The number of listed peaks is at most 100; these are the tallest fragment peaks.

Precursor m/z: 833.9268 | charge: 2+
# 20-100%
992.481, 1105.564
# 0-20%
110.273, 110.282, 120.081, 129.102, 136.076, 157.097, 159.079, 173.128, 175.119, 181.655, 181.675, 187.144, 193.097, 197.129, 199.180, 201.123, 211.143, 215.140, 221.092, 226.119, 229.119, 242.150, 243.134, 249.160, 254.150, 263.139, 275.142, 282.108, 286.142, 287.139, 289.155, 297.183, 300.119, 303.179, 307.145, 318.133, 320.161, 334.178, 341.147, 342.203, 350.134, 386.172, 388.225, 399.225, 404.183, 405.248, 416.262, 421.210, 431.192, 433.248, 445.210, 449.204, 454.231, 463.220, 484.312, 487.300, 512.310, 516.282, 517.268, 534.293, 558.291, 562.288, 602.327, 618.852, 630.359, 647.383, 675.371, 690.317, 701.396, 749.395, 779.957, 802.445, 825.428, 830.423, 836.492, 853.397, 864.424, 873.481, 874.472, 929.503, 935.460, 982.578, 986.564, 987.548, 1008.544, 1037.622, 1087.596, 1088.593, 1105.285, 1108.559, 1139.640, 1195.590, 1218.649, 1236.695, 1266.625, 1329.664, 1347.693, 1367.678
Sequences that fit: {"YGVELIGADFDAIQR": "99%"}
PTMs: none
Formula: C75H115N19O24
Theoretical neutral mass: 1665.8362 Da
Precursor error: +1.7 ppm
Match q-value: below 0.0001
Protein: Carbamoyl phosphate synthase large chain (carB, P9WPK3)
Residues: 116-130
Species: Mycobacterium tuberculosis
Neutral mass: 1665.839 Da
Order not shown by the fragments: Y1-G2
Ions assigned: 992.481 (y9), 1105.564 (y10), 487.300 (y4), 1218.649 (y11), 749.395 (y6), 935.460 (y8), 864.424 (y7), 449.204 (b4), 534.293 (a5), 562.288 (b5), 221.092 (b2), 286.142 (internal GVE), 1347.693 (y12), 320.161 (b3), 136.076 (imm(Y)), 399.225 (internal GVEL), 175.119 (y1), 201.123 (internal VE-CO), 129.102 (internal GV-CO), 229.119 (internal VE), 243.134 (internal EL), 421.210 (a4), 120.081 (imm(F)), 342.203 (internal VEL), 157.097 (internal GV), 215.140 (internal EL-CO), 602.327 (y5), 303.179 (y2), 431.192 (b4-H2O), 193.097 (a2), 675.371 (b6), 416.262 (y3), 242.150 (internal IQ)

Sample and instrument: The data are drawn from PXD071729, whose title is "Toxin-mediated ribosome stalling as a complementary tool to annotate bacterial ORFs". Sample source (organism): Mycobacterium tuberculosis H37Rv. Enzyme used for proteolysis: trypsin. Instrument of acquisition: Orbitrap Eclipse.